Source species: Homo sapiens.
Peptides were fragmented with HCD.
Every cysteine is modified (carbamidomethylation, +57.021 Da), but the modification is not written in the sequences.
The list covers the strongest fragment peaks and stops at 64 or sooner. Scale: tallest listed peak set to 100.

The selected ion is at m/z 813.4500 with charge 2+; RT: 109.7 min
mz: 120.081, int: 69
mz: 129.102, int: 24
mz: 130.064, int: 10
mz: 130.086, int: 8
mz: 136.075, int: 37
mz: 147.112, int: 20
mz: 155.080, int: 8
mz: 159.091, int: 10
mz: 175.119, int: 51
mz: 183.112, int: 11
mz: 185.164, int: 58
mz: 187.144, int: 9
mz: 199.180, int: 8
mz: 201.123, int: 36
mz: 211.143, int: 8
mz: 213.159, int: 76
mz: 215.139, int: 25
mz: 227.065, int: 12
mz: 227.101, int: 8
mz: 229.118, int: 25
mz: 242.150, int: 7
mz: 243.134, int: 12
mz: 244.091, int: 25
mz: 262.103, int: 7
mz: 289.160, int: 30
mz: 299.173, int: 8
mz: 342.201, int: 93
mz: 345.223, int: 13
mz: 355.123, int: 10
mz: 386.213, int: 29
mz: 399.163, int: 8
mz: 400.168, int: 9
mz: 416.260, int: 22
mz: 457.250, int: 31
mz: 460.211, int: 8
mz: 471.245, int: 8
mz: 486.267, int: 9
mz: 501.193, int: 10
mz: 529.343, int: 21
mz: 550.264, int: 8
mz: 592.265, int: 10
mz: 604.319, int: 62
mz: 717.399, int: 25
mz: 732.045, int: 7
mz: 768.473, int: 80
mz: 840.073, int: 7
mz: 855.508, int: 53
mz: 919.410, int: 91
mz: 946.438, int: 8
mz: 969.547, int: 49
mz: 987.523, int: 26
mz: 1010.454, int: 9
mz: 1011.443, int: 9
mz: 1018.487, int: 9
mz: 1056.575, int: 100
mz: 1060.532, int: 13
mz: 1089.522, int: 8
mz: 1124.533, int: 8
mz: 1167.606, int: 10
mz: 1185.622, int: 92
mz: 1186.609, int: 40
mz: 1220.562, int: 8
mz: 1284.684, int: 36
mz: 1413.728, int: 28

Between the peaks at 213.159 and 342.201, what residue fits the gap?
Gap 129.042: glutamate (E), residue mass 129.043.

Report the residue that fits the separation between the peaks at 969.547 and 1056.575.
Measured gap 87.028 versus residue mass 87.032: a match to serine (S).

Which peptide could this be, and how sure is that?
VLEVESNSPAALAGLR
Reliability: 99%

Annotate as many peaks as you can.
{"1056.58": "y11+", "342.20": "b3+", "1185.62": "y12+", "768.47": "y8+", "213.16": "b2+", "185.16": "a2+", "855.51": "y9+", "175.12": "y1+", "969.55": "y10+", "201.12": "int EV-CO", "1284.68": "y13+", "1413.73": "y14+", "215.14": "int LE-CO", "229.12": "int EV", "416.26": "y4+", "529.34": "y5+", "345.22": "y3+", "243.13": "int LE", "1167.61": "y12-H2O+", "471.25": "int LEVE", "242.15": "int LAG"}

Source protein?
Golgi reassembly-stacking protein 2 (GORASP2, Q9H8Y8), residues 115 to 130.

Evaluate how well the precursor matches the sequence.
+4.3 ppm, based on a calculated m/z of 813.4465.